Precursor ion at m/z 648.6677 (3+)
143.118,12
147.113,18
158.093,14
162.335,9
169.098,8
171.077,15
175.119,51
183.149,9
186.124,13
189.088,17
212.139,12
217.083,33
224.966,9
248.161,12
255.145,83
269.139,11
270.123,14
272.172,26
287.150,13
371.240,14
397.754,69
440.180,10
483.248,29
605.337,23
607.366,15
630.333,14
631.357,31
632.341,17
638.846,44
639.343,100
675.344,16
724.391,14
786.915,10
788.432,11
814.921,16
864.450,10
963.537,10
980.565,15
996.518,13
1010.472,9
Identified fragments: 147.11 -> y_1, 189.09 -> a_2, 217.08 -> b_2, 248.16 -> y_2, 605.34 -> y_10-H2O++, 724.39 -> y_6, 814.92 -> y_14++, 864.45 -> y_15++, 1010.47 -> b_9
Ranked matches: {"TDVNGETRHPLYAELTK": 0.90}
Elemental formula: C84H134N24O29
Neutral mass: 1942.981 Da
Residues whose order the peaks leave open: T1-D2, N4-H9, P10-L11, Y12-L15

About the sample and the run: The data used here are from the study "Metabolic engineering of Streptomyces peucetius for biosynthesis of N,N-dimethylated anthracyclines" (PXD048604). The material is from Streptomyces peucetius subsp. caesius. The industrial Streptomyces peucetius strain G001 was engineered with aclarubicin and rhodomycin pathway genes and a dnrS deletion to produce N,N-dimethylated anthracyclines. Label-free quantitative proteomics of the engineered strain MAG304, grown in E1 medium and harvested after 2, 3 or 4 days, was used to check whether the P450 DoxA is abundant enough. The peptides result from digestion with trypsin. Fragmentation by HCD; spectra measured on Q Exactive HF.